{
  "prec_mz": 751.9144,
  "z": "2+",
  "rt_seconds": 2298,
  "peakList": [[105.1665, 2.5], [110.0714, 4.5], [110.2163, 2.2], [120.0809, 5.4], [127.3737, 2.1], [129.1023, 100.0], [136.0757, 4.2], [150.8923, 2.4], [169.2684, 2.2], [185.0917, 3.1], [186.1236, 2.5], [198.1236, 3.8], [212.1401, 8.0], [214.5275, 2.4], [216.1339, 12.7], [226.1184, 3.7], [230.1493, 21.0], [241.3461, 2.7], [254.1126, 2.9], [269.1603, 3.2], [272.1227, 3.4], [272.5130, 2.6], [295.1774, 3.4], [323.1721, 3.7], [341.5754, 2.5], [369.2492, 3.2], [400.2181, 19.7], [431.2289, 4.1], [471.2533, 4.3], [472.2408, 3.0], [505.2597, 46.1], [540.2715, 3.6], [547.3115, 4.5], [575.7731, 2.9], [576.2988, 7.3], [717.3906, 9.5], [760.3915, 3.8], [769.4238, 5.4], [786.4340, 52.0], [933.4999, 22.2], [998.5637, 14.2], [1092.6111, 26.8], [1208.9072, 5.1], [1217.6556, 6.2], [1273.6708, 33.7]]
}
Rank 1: TKGPSVFPLAPSSKS
How sure: 90%
Modifications: none
Monoisotopic mass: 1501.8140 Da
Precursor error: +0.1 ppm
Intensity explained: 57%
Precursor neutral mass: 1501.814 Da
Peak identities: 120.0809 -> imm(F), 185.0917 -> int. PS, 186.1236 -> int. KG, 212.1401 -> b2-H2O, 216.1339 -> y2-H2O, 230.1493 -> b2, 254.1126 -> int. PSS-H2O, 269.1603 -> b3-H2O, 272.1227 -> int. PSS, 400.2181 -> int. PSSK, 431.2289 -> int. PSVF, 471.2533 -> b5, 505.2597 -> y5, 576.2988 -> y6, 717.3906 -> b7, 786.4340 -> y8, 933.4999 -> y9, 998.5637 -> b10, 1273.6708 -> y13

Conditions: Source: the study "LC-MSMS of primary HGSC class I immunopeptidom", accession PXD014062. Taxonomy: Homo sapiens. Sample preparation did not include digestion with a protease. Mass spectrometer: Q Exactive HF.